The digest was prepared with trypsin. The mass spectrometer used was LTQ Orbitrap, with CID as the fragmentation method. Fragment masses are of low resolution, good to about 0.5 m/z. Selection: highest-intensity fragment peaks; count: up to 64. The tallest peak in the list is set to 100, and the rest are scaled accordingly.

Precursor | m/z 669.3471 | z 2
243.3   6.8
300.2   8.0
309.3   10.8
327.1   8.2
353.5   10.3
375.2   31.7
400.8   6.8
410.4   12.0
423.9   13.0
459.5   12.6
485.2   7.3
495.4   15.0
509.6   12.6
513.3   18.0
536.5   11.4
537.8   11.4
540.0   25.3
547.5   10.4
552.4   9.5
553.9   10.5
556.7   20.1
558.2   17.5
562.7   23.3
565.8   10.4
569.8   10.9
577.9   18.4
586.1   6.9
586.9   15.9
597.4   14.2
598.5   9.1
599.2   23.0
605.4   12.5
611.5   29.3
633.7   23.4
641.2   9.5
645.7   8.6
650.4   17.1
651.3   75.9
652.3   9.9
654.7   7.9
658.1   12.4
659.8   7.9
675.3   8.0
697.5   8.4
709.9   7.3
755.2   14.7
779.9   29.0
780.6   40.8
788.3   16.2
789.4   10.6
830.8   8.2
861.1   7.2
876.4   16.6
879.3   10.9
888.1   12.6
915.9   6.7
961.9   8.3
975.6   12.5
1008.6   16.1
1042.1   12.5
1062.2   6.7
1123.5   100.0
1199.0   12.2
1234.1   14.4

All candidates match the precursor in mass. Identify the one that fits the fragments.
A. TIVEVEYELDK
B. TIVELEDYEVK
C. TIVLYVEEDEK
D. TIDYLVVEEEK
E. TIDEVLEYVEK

Answer: E

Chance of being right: 99%
Fragment annotation:
y3	375.2
b5	558.2
y6	780.6
y7	879.3
y8	1008.6
y9	1123.5